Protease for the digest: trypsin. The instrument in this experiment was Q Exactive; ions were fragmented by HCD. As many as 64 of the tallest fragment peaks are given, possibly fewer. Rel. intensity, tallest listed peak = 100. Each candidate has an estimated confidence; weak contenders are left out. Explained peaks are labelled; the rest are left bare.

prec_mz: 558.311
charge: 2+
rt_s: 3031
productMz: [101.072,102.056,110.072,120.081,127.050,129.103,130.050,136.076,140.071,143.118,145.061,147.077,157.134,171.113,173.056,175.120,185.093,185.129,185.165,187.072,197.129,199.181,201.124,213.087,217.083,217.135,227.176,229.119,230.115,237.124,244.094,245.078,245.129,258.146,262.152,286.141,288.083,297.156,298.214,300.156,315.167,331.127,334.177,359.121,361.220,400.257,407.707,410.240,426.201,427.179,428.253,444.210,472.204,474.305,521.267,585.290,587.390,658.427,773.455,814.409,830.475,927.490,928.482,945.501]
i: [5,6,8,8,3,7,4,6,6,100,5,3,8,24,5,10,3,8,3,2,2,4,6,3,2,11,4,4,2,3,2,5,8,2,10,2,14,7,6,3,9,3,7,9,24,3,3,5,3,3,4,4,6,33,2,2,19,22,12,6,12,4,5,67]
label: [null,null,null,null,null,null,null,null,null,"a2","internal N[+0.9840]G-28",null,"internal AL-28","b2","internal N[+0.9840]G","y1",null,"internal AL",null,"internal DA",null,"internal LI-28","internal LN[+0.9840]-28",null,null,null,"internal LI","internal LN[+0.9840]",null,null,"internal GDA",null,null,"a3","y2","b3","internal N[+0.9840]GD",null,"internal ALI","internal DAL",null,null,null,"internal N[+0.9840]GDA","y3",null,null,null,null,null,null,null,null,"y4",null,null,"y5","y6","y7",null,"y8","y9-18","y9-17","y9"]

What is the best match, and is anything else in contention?
GLN[+0.9840]GDALIVSR
ID confidence: 0.99

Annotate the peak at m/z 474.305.
What appears at m/z 474.305 is y4, namely the last 4 residues (IVSR), charge 1+.

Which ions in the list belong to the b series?
b2 and b3.

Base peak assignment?
That peak, m/z 143.118, is a2: the first 2 residues (GL), charge 1+, minus CO.